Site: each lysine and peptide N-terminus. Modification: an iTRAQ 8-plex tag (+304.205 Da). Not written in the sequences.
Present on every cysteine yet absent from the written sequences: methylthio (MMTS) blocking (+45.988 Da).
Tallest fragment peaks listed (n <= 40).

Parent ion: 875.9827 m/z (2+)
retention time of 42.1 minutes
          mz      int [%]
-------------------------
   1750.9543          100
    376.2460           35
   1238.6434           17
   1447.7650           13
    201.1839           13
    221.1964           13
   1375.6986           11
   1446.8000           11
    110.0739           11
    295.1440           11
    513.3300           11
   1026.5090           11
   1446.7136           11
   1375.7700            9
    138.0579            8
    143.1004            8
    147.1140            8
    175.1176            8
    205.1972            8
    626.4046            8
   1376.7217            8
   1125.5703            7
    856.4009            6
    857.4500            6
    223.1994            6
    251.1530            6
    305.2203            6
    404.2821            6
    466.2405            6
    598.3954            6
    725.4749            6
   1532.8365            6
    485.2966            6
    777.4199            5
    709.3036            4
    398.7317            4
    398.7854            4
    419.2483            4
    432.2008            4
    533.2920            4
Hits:
#1 AHLVAVFNEYQR (99%)
Chemical formula: C73[13C]7H123N22[15N]O21; Error: +2.2 ppm; Backbone bonds with an ion: 7 of 11; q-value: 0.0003; Source protein: Annexin A11 (ANXA11, P50995); Taxon: Homo sapiens; Observed mass: 1749.951 Da; Order not fixed by the main ion series: A5-V6, F7-E9, Y10-Q11
Labelled peaks: {"175.1176": "y1", "466.2405": "y3", "856.4009": "y6", "1026.5090": "y8", "1125.5703": "y9", "1238.6434": "y10", "1375.6986": "y11", "376.2460": "b1", "626.4046": "b3", "725.4749": "b4", "598.3954": "a3", "1750.9543": "p", "110.0739": "imm(H)"}

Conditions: Sample from Homo sapiens. Sample conditions: strain: Calu-3; material: cells. The sample was digested using trypsin. What were the spectra measured on? TripleTOF 5600.